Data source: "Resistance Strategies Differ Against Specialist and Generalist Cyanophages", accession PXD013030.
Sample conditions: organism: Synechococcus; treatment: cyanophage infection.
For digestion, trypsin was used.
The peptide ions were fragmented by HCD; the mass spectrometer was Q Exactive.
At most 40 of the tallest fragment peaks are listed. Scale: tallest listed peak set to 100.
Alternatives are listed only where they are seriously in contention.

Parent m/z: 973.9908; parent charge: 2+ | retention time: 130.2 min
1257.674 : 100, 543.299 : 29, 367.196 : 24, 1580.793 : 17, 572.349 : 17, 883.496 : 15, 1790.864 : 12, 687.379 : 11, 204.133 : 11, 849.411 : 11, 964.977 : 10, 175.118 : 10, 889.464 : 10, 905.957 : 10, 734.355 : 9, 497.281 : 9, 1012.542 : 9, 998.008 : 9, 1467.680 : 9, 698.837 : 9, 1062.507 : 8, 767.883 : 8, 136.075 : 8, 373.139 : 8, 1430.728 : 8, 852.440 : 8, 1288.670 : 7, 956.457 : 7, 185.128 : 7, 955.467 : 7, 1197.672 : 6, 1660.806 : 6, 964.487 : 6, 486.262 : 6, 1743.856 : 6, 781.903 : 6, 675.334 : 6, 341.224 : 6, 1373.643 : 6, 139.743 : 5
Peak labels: 204.133: y2, 367.196: y3, 185.128: b2, 341.224: b3, 698.837: b12^2, 734.355: b13^2, 1580.793: b14, 1743.856: b15, 781.903: b14-H2O^2, 964.977: prec-H2O^2, 136.075: imm. Y
Putative IDs:
1) LARPELSQEENEAIYGK - 0.90
Mods: none | Chemical formula: C84H135N23O30 | Theoretical neutral mass: 1945.9745 Da | Precursor mass error: -3.8 ppm | Matched intensity: 24% | Cleavages seen: 6 of 16 | Measured neutral mass: 1945.967 Da | Order not shown by the fragments: L1-A2, P4-E12, G16-K17